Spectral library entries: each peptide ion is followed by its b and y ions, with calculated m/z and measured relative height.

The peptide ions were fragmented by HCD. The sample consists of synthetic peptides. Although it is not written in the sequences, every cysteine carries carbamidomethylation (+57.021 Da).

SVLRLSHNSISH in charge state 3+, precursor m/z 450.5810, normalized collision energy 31
[
156.077 ... 1.000 = y1
187.108 ... 0.120 = b2
228.650 ... 0.020 = b4++
243.109 ... 0.360 = y2
347.667 ... 0.070 = y6++
356.193 ... 0.050 = y3
397.238 ... 0.130 = b7++
443.225 ... 0.150 = y4
447.725 ... 0.010 = y8++
454.259 ... 0.240 = b8++
456.293 ... 0.050 = b4
497.775 ... 0.230 = b9++
525.776 ... 0.050 = y9++
554.317 ... 0.040 = b10++
557.268 ... 0.190 = y5
569.377 ... 0.050 = b5
582.318 ... 0.370 = y10++
597.833 ... 0.110 = b11++
631.852 ... 0.040 = y11++
656.409 ... 0.290 = b6
694.327 ... 0.020 = y6
793.468 ... 0.080 = b7
]

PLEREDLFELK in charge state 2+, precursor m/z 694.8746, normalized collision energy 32
[
147.113 ... 0.530 = y1
211.144 ... 0.060 = b2
260.197 ... 0.640 = y2
340.187 ... 0.030 = b3
370.682 ... 0.110 = b6++
389.239 ... 0.090 = y3
427.224 ... 0.130 = b7++
496.288 ... 0.030 = b4
500.759 ... 0.100 = b8++
525.285 ... 0.030 = y8++
536.308 ... 0.060 = y4
565.280 ... 0.330 = b9++
589.806 ... 0.010 = y9++
621.822 ... 0.030 = b10++
625.330 ... 0.030 = b5
646.348 ... 0.030 = y10++
649.392 ... 0.110 = y5
740.357 ... 0.380 = b6
853.441 ... 0.330 = b7
893.461 ... 0.020 = y7
1000.510 ... 0.310 = b8
1049.563 ... 0.010 = y8
1129.552 ... 1.000 = b9
1178.605 ... 0.020 = y9
1242.636 ... 0.220 = b10
1291.689 ... 0.020 = y10
]

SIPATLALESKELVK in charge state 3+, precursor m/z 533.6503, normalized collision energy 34
[
147.113 ... 1.000 = y1
201.123 ... 0.626 = b2
246.181 ... 0.313 = y2
352.221 ... 0.120 = y6++
359.265 ... 0.133 = y3
473.284 ... 0.120 = y8++
488.308 ... 0.205 = y4
508.803 ... 0.301 = y9++
565.345 ... 0.193 = y10++
615.869 ... 0.506 = y11++
651.387 ... 0.566 = y12++
699.914 ... 0.747 = y13++
703.435 ... 0.494 = y6
832.477 ... 0.590 = y7
945.562 ... 0.494 = y8
1016.599 ... 0.723 = y9
1129.683 ... 0.205 = y10
1230.730 ... 0.181 = y11
]

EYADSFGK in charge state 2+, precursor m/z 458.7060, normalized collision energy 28
[
147.113 ... 0.050 = y1
204.134 ... 0.310 = y2
293.113 ... 0.040 = b2
312.653 ... 0.080 = y6++
351.203 ... 0.170 = y3
394.185 ... 0.060 = y7++
438.235 ... 0.440 = y4
553.262 ... 0.630 = y5
624.299 ... 1.000 = y6
787.362 ... 0.050 = y7
]

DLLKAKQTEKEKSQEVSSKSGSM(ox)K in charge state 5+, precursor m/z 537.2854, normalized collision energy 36
[
147.113 ... 0.470 = y1
229.118 ... 1.000 = b2
263.121 ... 0.170 = y5++
294.148 ... 0.140 = y2
327.168 ... 0.090 = y6++
342.202 ... 0.090 = b3
343.198 ... 0.020 = b9+++
370.684 ... 0.080 = y7++
381.180 ... 0.130 = y3
395.192 ... 0.010 = y11+++
399.248 ... 0.060 = b7++
414.200 ... 0.210 = y8++
438.202 ... 0.360 = y4
449.771 ... 0.020 = b8++
463.734 ... 0.170 = y9++
466.901 ... 0.050 = y13+++
470.297 ... 0.030 = b4
500.619 ... 0.020 = b13+++
509.915 ... 0.020 = y14+++
514.293 ... 0.100 = b9++
525.234 ... 0.730 = y5
541.334 ... 0.110 = b5
543.305 ... 0.090 = b14+++
552.614 ... 0.100 = y15+++
586.320 ... 0.430 = b15+++
595.628 ... 0.050 = y16+++
619.342 ... 0.120 = b16+++
629.311 ... 0.150 = y17+++
635.801 ... 0.100 = y12++
642.862 ... 0.050 = b11++
648.353 ... 0.050 = b17+++
653.329 ... 0.070 = y6
669.429 ... 0.060 = b6
671.997 ... 0.050 = y18+++
677.364 ... 0.090 = b18+++
699.848 ... 0.080 = y13++
706.909 ... 0.030 = b12++
714.695 ... 0.050 = y19+++
738.374 ... 0.090 = y20+++
740.361 ... 0.080 = y7
764.370 ... 0.110 = y14++
814.454 ... 0.060 = b14++
827.393 ... 0.160 = y8
828.417 ... 0.080 = y15++
878.976 ... 0.040 = b15++
926.461 ... 0.050 = y9
928.510 ... 0.030 = b16++
943.462 ... 0.040 = y17++
1055.504 ... 0.030 = y10
]

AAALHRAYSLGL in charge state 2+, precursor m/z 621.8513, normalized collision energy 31
[
132.102 ... 0.230 = y1
143.081 ... 0.310 = b2
189.123 ... 0.490 = y2
214.119 ... 0.650 = b3
302.207 ... 0.120 = y3
310.685 ... 0.040 = b6++
327.203 ... 0.070 = b4
346.204 ... 0.110 = b7++
389.239 ... 0.070 = y4
427.735 ... 0.320 = b8++
458.754 ... 0.270 = y8++
464.262 ... 0.140 = b5
471.251 ... 1.000 = b9++
515.296 ... 0.190 = y9++
527.793 ... 0.370 = b10++
550.814 ... 0.250 = y10++
552.303 ... 0.040 = y5
556.304 ... 0.730 = b11++
586.333 ... 0.160 = y11++
620.363 ... 0.120 = b6
623.340 ... 0.030 = y6
691.400 ... 0.140 = b7
779.441 ... 0.320 = y7
854.463 ... 0.330 = b8
916.500 ... 0.780 = y8
941.495 ... 0.220 = b9
1029.584 ... 0.200 = y9
1054.579 ... 0.220 = b10
1100.621 ... 0.150 = y10
1111.601 ... 0.110 = b11
]

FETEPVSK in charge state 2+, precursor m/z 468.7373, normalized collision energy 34
[
147.113 ... 0.050 = y1
234.145 ... 0.440 = y2
277.118 ... 0.220 = b2
333.213 ... 0.050 = y3
378.166 ... 0.020 = b3
430.266 ... 1.000 = y4
559.309 ... 0.060 = y5
660.356 ... 0.470 = y6
789.399 ... 0.190 = y7
]